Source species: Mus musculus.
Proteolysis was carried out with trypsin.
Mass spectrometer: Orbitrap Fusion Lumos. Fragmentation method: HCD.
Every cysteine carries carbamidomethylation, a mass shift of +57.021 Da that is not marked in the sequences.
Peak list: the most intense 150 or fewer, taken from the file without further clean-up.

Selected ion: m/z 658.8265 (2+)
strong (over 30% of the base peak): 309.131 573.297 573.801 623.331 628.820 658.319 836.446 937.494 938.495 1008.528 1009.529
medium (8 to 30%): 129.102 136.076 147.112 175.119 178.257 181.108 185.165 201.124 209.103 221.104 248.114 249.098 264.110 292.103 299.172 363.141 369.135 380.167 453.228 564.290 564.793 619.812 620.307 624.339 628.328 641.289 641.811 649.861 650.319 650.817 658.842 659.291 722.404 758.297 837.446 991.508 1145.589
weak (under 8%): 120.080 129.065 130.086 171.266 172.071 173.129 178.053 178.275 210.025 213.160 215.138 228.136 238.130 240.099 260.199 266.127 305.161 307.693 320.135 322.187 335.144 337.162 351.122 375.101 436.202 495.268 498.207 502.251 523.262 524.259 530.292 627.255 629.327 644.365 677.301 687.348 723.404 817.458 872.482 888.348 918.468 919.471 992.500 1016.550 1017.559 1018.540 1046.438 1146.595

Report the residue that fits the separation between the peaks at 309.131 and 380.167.
The difference is 71.036, which corresponds to alanine (A), residue mass 71.037.

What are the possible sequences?
(carb)-QHATNVGIMFR (confidence 90%)

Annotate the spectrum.
1008.528,y9
937.494,y8
1009.529,y9 M+1
573.297,y10²⁺
623.331,y5
309.131,b2
836.446,y7
938.495,y8 M+1
573.801,y10²⁺ M+1
650.319,precursor-NH3²⁺
175.119,y1
209.103,internal HA
722.404,y6
292.103,b2-NH3
380.167,b3
650.817,precursor-NH3²⁺ M+1
837.446,y7 M+1
1145.589,y10
564.290,y10-H2O²⁺
363.141,b3-NH3
624.339,y5 M+1
991.508,y9-NH3
453.228,y3
564.793,y10-H2O²⁺ M+1
181.108,internal HA-CO
1146.595,y10 M+1
436.202,y3-NH3
723.404,y6 M+1
120.080,Imm-F
305.161,y2-NH3
677.301,b6-NH3
322.187,y2
172.071,b1

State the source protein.
Fumarylacetoacetase (Fah, P35505), residues 132 to 142.